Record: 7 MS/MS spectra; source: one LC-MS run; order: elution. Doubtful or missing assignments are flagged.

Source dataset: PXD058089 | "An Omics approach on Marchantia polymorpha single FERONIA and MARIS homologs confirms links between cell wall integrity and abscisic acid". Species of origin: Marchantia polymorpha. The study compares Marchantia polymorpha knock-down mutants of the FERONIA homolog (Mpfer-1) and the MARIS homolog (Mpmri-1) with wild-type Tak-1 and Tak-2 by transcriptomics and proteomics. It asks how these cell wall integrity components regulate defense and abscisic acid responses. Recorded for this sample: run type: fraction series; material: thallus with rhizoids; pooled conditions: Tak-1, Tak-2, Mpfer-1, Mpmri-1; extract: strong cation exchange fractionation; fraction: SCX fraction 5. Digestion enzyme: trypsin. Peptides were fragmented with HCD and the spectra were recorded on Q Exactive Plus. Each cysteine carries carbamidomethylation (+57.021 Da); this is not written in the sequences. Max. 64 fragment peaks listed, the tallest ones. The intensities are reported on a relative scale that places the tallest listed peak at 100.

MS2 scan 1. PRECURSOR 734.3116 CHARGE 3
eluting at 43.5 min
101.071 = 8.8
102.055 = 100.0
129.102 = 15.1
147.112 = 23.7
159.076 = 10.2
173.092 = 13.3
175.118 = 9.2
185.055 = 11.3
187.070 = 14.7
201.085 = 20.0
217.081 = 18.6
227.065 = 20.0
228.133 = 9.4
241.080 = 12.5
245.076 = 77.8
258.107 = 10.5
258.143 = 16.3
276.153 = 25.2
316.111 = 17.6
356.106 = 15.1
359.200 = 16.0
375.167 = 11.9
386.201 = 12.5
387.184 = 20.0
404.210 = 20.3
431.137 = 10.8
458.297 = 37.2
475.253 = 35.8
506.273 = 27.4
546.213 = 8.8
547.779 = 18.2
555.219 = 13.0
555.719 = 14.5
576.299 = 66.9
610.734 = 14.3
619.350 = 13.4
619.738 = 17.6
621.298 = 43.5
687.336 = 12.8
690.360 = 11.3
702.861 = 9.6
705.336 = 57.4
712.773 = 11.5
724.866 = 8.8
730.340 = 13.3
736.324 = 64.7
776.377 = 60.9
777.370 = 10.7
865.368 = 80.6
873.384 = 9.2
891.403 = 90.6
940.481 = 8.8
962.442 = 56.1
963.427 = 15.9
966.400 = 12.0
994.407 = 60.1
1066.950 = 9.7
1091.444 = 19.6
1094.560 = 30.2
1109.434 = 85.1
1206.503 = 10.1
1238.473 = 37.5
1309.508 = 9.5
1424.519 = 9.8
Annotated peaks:
m/z 102.055: imm(E)
m/z 891.403: y8
m/z 1109.434: b9
m/z 865.368: b7
m/z 245.076: DE internal
m/z 576.299: y5
m/z 736.324: b6
m/z 776.377: y7
m/z 994.407: b8
m/z 705.336: y6
m/z 962.442: y9
m/z 621.298: b5
m/z 1238.473: b10
m/z 475.253: y4
m/z 506.273: b4
m/z 276.153: y2
m/z 147.112: y1
m/z 404.210: y3
m/z 387.184: y3-NH3
m/z 201.085: EA internal
m/z 227.065: DE-H2O internal
m/z 217.081: DE-CO internal
m/z 619.738: b10(2+)
m/z 316.111: DEA internal
m/z 258.143: y2-H2O
m/z 359.200: b3
m/z 129.102: y1-H2O
m/z 187.070: AD internal
m/z 555.719: b9(2+) iso1
m/z 610.734: b10-H2O(2+)
m/z 173.092: TA internal
m/z 555.219: b9(2+)
m/z 687.336: y6-H2O
m/z 386.201: y3-H2O
m/z 712.773: b12(2+)
m/z 431.137: DEAD internal
m/z 258.107: QE internal
m/z 159.076: AD-CO internal
m/z 1206.503: y11
m/z 1424.519: b12
m/z 1309.508: b11
m/z 873.384: y8-H2O
m/z 101.071: imm(Q)
m/z 546.213: b9-H2O(2+)
Plausible peptides:
1. RTTFDDEEDEADAETAQEK picked at isotope +1: high
Chemical formula: C88H134N24O42; Explained intensity: 83%; Bond coverage: 16 of 18; Observed mass: 2199.913 Da (M+1 peak)

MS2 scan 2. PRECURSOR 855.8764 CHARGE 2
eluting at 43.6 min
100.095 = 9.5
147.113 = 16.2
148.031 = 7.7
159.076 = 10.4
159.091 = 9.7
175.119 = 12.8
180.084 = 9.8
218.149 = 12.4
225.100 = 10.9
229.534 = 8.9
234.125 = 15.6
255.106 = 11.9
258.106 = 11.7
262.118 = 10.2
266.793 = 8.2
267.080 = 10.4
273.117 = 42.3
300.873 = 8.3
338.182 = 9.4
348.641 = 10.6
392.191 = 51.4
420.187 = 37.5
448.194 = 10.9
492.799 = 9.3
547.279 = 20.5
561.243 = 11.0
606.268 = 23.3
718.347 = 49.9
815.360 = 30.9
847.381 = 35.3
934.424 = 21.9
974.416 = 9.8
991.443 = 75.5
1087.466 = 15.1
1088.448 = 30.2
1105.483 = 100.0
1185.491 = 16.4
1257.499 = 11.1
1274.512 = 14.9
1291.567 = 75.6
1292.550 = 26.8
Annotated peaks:
m/z 1105.483: y12
m/z 1291.567: y13
m/z 991.443: y11
m/z 392.191: a4
m/z 718.347: y8
m/z 273.117: b3
m/z 420.187: b4
m/z 847.381: y9
m/z 1088.448: y12-NH3
m/z 606.268: b5
m/z 934.424: y10
m/z 547.279: y6
m/z 147.113: y1
m/z 234.125: NF-CO internal
m/z 1087.466: y12-H2O
m/z 218.149: y2
m/z 255.106: b3-H2O
m/z 448.194: NFW internal
m/z 159.076: b2
m/z 262.118: NF internal
m/z 974.416: y11-NH3
m/z 159.091: imm(W)
Plausible peptides:
1. ASNFWNGSEGNGGNTAK: high
Chemical formula: C71H103N23O27; Explained intensity: 74%; Bond coverage: 11 of 16; Observed mass: 1709.738 Da

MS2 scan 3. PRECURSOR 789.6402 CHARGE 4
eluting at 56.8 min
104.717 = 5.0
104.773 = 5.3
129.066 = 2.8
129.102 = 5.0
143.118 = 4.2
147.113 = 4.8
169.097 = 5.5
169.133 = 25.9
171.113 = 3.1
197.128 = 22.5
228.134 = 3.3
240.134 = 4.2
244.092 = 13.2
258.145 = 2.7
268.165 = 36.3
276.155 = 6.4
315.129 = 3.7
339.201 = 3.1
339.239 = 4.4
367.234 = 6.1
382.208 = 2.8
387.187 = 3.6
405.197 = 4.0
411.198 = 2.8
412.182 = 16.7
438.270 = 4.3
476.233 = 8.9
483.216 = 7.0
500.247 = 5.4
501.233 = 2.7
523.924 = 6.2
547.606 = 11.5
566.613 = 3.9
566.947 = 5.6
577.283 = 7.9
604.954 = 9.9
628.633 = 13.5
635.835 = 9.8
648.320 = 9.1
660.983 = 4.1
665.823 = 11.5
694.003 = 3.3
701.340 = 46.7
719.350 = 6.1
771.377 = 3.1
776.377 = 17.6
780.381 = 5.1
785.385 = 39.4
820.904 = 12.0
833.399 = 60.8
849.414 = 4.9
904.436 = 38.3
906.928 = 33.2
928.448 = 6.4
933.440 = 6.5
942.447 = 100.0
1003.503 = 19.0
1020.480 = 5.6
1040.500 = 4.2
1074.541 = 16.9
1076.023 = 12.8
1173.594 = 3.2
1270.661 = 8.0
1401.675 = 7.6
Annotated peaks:
m/z 942.447: b20(2+)
m/z 833.399: y9
m/z 701.340: b14(2+)
m/z 785.385: b16(2+)
m/z 904.436: y10
m/z 268.165: APV internal
m/z 906.928: b19(2+)
m/z 169.133: PV-CO internal
m/z 197.128: PV internal
m/z 1003.503: y11
m/z 776.377: y8
m/z 1074.541: y12
m/z 412.182: PAAGD internal
m/z 628.633: b20(3+)
m/z 244.092: AGD internal
m/z 1076.023: b23(2+)
m/z 820.904: b17(2+)
m/z 665.823: b13(2+)
m/z 547.606: b17(3+)
m/z 604.954: b19(3+)
m/z 635.835: y14(2+)
m/z 648.320: y6
m/z 476.233: y4
m/z 1270.661: y14
m/z 577.283: y5
m/z 1401.675: b14
m/z 483.216: b4-H2O
m/z 933.440: b20-H2O(2+)
m/z 276.155: y2
m/z 523.924: b16(3+)
m/z 367.234: PVAV internal
m/z 719.350: y7
m/z 1020.480: b9
m/z 566.947: b18(3+) iso1
m/z 169.097: PA internal
m/z 500.247: b15(3+)
m/z 129.102: y1-H2O
m/z 849.414: b18(2+)
m/z 147.113: y1
m/z 438.270: PVAVA internal
m/z 143.118: VA-CO internal
m/z 1040.500: b22(2+)
m/z 240.134: PAA internal
m/z 660.983: b21(3+)
m/z 405.197: y3
m/z 566.613: b18(3+)
m/z 315.129: AAGD internal
m/z 387.187: y3-H2O
m/z 694.003: b22(3+)
m/z 228.134: VAG internal
m/z 171.113: VA internal
m/z 339.201: APVA internal
m/z 382.208: PAAAA internal
m/z 129.066: AG internal
m/z 501.233: b4
m/z 258.145: y2-H2O
Plausible peptides:
1. KDEQPVEGHPAAAAPAAGDAPVAVAGGAATAEEK picked at isotope +2: high
Chemical formula: C134H213N39O49; Explained intensity: 95%; Bond coverage: 23 of 33; Observed mass: 3154.532 Da (M+2 peak)

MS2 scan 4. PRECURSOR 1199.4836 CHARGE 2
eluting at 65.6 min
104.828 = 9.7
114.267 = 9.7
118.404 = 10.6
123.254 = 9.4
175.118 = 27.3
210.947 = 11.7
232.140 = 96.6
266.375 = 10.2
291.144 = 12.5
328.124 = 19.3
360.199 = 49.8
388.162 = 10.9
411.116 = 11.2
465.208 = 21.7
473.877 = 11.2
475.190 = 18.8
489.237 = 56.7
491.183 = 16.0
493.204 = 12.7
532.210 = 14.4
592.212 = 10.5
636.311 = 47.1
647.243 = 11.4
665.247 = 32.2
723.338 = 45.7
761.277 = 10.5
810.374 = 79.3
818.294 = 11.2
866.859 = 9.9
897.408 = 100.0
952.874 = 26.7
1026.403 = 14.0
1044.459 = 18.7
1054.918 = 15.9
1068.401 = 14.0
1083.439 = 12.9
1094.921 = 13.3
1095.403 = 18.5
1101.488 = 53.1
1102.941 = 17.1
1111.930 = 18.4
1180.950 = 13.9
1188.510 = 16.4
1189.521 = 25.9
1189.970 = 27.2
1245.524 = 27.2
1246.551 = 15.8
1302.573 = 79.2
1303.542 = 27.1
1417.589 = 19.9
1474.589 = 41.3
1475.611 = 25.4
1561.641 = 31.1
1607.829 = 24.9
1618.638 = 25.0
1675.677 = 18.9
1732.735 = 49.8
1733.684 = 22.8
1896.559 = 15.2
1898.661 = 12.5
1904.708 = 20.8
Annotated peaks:
m/z 897.408: y8
m/z 232.140: y2
m/z 810.374: y7
m/z 1302.573: y13
m/z 489.237: y4
m/z 1101.488: y10
m/z 1732.735: y19
m/z 360.199: y3
m/z 636.311: y5
m/z 723.338: y6
m/z 1474.589: y15
m/z 665.247: b8
m/z 1561.641: y16
m/z 175.118: y1
m/z 1245.524: y12
m/z 1189.970: p-H2O(2+)
m/z 952.874: y21(2+)
m/z 1189.521: y11 iso1
m/z 1618.638: y17
m/z 465.208: a6
m/z 1417.589: y14
m/z 328.124: b5-H2O
m/z 1675.677: y18
m/z 475.190: b6-H2O
m/z 1044.459: y9
m/z 1095.403: b14
m/z 1111.930: y25(2+)
m/z 1102.941: y25-H2O(2+)
m/z 1188.510: y11
m/z 1054.918: y23(2+)
m/z 532.210: b7-H2O
m/z 1026.403: y22(2+)
m/z 1083.439: y24(2+)
m/z 493.204: b6
m/z 647.243: b8-H2O
m/z 818.294: b11-H2O
m/z 761.277: b10-H2O
m/z 866.859: y19(2+)
Plausible peptides:
1. SSGGGFGDGGGSGDGGSGFSSSFEQGR picked at isotope +1: high
Chemical formula: C96H137N31O42; Explained intensity: 78%; Bond coverage: 24 of 26; Observed mass: 2396.953 Da (M+1 peak)

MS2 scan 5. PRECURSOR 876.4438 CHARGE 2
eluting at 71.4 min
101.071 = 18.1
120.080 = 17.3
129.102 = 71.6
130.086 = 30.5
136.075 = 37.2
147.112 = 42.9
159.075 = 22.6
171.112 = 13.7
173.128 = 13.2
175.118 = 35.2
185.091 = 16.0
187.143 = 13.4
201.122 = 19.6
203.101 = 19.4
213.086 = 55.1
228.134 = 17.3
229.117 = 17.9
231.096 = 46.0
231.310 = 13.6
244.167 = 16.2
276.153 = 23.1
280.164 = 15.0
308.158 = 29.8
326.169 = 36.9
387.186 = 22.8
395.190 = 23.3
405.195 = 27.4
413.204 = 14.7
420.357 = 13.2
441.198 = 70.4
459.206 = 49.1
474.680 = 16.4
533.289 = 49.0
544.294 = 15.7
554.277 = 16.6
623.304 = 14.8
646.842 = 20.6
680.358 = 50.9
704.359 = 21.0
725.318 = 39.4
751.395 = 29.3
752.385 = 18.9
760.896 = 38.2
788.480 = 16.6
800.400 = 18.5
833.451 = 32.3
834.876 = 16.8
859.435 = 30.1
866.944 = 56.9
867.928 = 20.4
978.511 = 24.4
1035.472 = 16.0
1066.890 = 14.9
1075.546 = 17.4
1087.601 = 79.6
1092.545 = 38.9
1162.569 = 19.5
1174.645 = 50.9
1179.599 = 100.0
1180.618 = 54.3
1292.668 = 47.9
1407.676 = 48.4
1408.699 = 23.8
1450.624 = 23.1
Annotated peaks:
m/z 1179.599: y10
m/z 129.102: y1-H2O
m/z 441.198: b4-H2O
m/z 866.944: p-H2O(2+)
m/z 213.086: b2-H2O
m/z 680.358: y5
m/z 459.206: b4
m/z 533.289: y4
m/z 1292.668: y11
m/z 231.096: b2
m/z 147.112: y1
m/z 760.896: y13(2+)
m/z 326.169: b3-H2O
m/z 130.086: y1-NH3
m/z 751.395: y6
m/z 405.195: y3
m/z 978.511: y8
m/z 276.153: y2
m/z 387.186: y3-H2O
m/z 704.359: y12(2+)
m/z 646.842: y11(2+)
m/z 201.122: LS internal
m/z 1162.569: y10-NH3
m/z 203.101: a2
m/z 752.385: y13-NH3(2+)
m/z 229.117: LD internal
m/z 120.080: imm(F)
m/z 228.134: NL internal
m/z 554.277: b5-H2O
m/z 173.128: LS-CO internal
Plausible peptides:
1. ETLDLSNNLAFKEEK picked at isotope +1: fairly high
Chemical formula: C76H123N19O28; Explained intensity: 55%; Bond coverage: 11 of 14; Observed mass: 1750.873 Da (M+1 peak)

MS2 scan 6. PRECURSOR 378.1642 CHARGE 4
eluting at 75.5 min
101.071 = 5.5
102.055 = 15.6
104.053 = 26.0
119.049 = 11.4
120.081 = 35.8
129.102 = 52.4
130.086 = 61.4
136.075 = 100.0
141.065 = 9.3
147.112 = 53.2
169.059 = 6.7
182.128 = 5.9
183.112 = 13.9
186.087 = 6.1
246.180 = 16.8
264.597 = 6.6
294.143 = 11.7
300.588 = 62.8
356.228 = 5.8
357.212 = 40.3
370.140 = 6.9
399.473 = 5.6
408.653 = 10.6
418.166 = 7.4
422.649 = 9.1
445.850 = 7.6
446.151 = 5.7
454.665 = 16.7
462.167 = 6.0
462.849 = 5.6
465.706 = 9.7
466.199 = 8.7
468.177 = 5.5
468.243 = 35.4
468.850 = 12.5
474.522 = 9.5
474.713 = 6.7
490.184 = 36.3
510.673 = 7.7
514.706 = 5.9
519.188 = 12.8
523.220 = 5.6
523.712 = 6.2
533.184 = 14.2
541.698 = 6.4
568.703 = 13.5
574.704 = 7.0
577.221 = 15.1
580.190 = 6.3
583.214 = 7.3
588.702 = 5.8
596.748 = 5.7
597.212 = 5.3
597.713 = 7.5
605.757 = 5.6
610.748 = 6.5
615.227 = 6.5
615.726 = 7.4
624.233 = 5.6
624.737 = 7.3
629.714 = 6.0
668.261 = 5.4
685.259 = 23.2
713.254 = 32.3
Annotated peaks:
m/z 136.075: imm(Y)
m/z 130.086: y1-NH3
m/z 147.112: y1
m/z 129.102: y1-H2O
m/z 357.212: y3-NH3
m/z 120.081: imm(F)
m/z 713.254: b6
m/z 104.053: imm(M)
m/z 685.259: a6
m/z 246.180: y2
m/z 102.055: imm(E)
m/z 169.059: b2-NH3
m/z 523.712: y8-NH3(2+)
m/z 186.087: b2
m/z 356.228: y3-H2O
m/z 596.748: y9-H2O(2+)
m/z 523.220: y8-H2O(2+)
m/z 605.757: y9(2+)
m/z 101.071: imm(Q)
Plausible peptides:
1. ANNFDLMYEQVK with a calcium ion in place of two protons (+37.947 Da) (unlocalised): low
Observed mass: 1508.628 Da

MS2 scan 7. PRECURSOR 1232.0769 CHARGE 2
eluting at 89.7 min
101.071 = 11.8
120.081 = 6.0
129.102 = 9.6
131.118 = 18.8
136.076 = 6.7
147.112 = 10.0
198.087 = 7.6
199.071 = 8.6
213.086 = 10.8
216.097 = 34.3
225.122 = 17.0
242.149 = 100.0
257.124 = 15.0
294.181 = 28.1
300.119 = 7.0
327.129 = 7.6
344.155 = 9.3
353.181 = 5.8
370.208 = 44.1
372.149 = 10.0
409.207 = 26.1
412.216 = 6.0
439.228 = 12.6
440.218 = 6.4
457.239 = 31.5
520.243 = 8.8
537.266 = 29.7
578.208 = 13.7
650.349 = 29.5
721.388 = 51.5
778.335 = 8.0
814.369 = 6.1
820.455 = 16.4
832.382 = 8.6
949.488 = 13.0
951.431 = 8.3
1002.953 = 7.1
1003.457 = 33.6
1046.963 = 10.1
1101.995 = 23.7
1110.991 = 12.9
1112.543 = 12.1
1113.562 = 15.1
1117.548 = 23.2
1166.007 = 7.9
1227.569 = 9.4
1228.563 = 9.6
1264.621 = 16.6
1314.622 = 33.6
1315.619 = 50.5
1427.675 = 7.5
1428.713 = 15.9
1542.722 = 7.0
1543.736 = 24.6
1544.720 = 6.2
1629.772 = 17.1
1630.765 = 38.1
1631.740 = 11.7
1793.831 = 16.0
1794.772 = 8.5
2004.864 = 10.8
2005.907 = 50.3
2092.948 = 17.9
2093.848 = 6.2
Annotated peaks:
m/z 242.149: b2
m/z 721.388: y6
m/z 1315.619: y11 iso1
m/z 370.208: b3
m/z 1630.765: y14 iso1
m/z 216.097: QS internal
m/z 1314.622: y11
m/z 1003.457: y17(2+) iso1
m/z 457.239: b4
m/z 537.266: y4
m/z 650.349: y5
m/z 294.181: y2
m/z 409.207: y3
m/z 1543.736: y13 iso1
m/z 1101.995: y19-NH3(2+)
m/z 1629.772: y14
m/z 225.122: b2-NH3
m/z 820.455: y7
m/z 257.124: QQ internal
m/z 578.208: PDYSD internal
m/z 949.488: y8
m/z 439.228: b4-H2O
m/z 101.071: imm(Q)
m/z 213.086: PD internal
m/z 147.112: y1
m/z 129.102: y1-H2O
m/z 344.155: QQS internal
m/z 520.243: y4-NH3
m/z 832.382: b7
m/z 1794.772: b16-NH3
m/z 1166.007: y20-NH3(2+)
m/z 198.087: QS-H2O internal
m/z 1002.953: y17(2+)
m/z 1542.722: y13
m/z 300.119: SPD internal
m/z 136.076: imm(Y)
m/z 440.218: b4-NH3
m/z 814.369: b7-H2O
m/z 120.081: imm(F)
m/z 353.181: b3-NH3
Plausible peptides:
1. IQQSPDYSDISDYEVALQDFK picked at isotope +2: high
Chemical formula: C109H161N25O40; Explained intensity: 72%; Bond coverage: 14 of 20; Observed mass: 2462.139 Da (M+2 peak)